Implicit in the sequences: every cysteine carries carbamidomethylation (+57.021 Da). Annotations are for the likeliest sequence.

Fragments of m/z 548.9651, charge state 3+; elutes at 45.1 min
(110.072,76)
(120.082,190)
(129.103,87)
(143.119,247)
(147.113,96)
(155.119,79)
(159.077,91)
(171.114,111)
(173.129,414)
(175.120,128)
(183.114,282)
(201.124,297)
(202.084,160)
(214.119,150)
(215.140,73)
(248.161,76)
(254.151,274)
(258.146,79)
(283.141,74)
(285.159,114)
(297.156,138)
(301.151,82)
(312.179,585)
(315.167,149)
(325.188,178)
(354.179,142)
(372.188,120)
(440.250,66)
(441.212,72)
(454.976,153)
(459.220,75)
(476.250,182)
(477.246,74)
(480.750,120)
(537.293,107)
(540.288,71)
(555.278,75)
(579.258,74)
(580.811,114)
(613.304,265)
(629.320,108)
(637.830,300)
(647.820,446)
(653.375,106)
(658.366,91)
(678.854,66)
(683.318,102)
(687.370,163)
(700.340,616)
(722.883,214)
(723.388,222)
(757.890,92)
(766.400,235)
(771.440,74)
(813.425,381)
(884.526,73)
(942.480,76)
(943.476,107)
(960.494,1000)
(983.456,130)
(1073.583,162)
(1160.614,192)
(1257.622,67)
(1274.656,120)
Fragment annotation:
147.113 y1 +K
248.161 y2 +T
476.250 y4 +NN
613.304 y5 +H
700.340 y6 +S
813.425 y7 +L
960.494 y8 +F
480.750 y8(2+)
1073.583 y9 +I
537.293 y9(2+)
1160.614 y10 +S
580.811 y10(2+)
1274.656 y11 +N
637.830 y11(2+)
687.370 y12(2+) +V
722.883 y13(2+) +A
766.400 y14(2+) +S
201.124 b2 +LS
129.103 y1-H2O
459.220 y4-NH3
683.318 y6-NH3
942.480 y8-H2O
1257.622 y11-NH3
629.320 y11-NH3(2+)
678.854 y12-NH3(2+)
757.890 y14-NH3(2+)
183.114 b2-H2O
254.151 b3-H2O
555.278 b6-NH3
173.129 a2
143.119 int(AV-CO)
159.077 int(SA)
171.114 int(AV)
202.084 int(NS)
214.119 int(VN)
258.146 int(SAV)
283.141 int(VNS-H2O)
285.159 int(AVN)
297.156 int(NSI-H2O)
301.151 int(VNS)
315.167 int(NSI)
372.188 int(SAVN)
110.072 imm(H)
120.082 imm(F)
723.388 y13(2+) iso1
First choice: LSAVNSIFLSHNNTK
Confidence in the match: near certain
Other candidates: none found
Modifications: none | Calculated monoisotopic mass: 1643.8631 Da | Error: +6.3 ppm | Matched intensity: 75% | Species: Homo sapiens | Neutral mass: 1643.873 Da | Residues the ladder does not order: none

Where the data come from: The sample analysed here came from Homo sapiens. Protein digestion was performed with trypsin. MS2 fragmentation method: HCD.